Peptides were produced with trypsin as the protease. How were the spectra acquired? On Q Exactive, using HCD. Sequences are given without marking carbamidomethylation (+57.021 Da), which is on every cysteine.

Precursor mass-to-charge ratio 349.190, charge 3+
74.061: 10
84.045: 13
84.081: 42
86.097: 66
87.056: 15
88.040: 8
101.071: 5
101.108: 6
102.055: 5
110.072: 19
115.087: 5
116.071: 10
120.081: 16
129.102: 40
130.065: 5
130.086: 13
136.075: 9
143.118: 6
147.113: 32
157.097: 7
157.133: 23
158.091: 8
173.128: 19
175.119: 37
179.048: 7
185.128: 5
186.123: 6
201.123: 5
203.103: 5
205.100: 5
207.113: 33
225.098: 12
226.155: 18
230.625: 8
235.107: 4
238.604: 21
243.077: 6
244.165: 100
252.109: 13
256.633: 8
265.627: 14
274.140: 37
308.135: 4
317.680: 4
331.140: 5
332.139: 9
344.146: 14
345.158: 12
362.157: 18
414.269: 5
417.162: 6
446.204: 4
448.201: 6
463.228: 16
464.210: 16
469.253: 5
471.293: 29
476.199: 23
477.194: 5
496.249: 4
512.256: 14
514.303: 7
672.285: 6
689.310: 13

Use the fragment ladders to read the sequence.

Since the precursor at m/z 349.190 has charge 3+, its neutral mass is 1044.548 Da.

From the C-terminus, the y series, with water plus one proton (19.018) as its origin:
y1 147.113: +128.095 = K
y2 244.165: +97.052 = P
y4 414.269: +170.104 = a gap that could be A + V, or G + L/I
y5 471.293: +57.024 = G
Whole peptide (MH+) minus the last y ion: 574.26 = a gap that this step does not resolve

b series | from N-terminus | start H+ (1.007):
b2 225.098: +224.091 = a gap that could be H + S
b3 362.157: +137.059 = H
b4 476.199: +114.042 = N
b ion 689.310: +213.111 = a gap that could be G + R, or N + V
Last b ion to whole peptide (MH+, less water): 338.23 = a gap that this step does not resolve

Between the cleavages of b 476.199 and y 471.293, by the precursor mass: 99.07 = V
Between the cleavages of b 689.310 and y 414.269, by the precursor mass: 57.02 = G
Between the cleavages of b 689.310 and y 244.165, by the precursor mass: 113.09 = L/I

So far the sequence reads (224.091 Da)HNVGGLPK, with masses in place of the unread parts. Each L may be isoleucine.

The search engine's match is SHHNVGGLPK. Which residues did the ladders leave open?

SH weighs 224.091, for the gap of 224.091.
The whole peptide comes to 1044.546 Da, against 1044.548 measured.

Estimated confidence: 99%
Labelled peaks:
| m/z | ion |
|---|---|
| 74.061 | y1^2 |
| 84.081 | K-NH3 immonium |
| 86.097 | L/I immonium |
| 87.056 | N immonium |
| 101.108 | K immonium |
| 110.072 | H immonium |
| 129.102 | y1-H2O |
| 130.086 | y1-NH3 |
| 147.113 | y1 |
| 157.097 | internal VG |
| 225.098 | b2 |
| 226.155 | y2-H2O |
| 238.604 | b4^2 |
| 244.165 | y2 |
| 252.109 | internal HN |
| 308.135 | b6-NH3^2 |
| 344.146 | b3-H2O |
| 345.158 | b7^2 |
| 362.157 | b3 |
| 414.269 | y4 |
| 448.201 | a4 |
| 471.293 | y5 |
| 476.199 | b4 |
| 672.285 | b7-NH3 |
| 689.310 | b7 |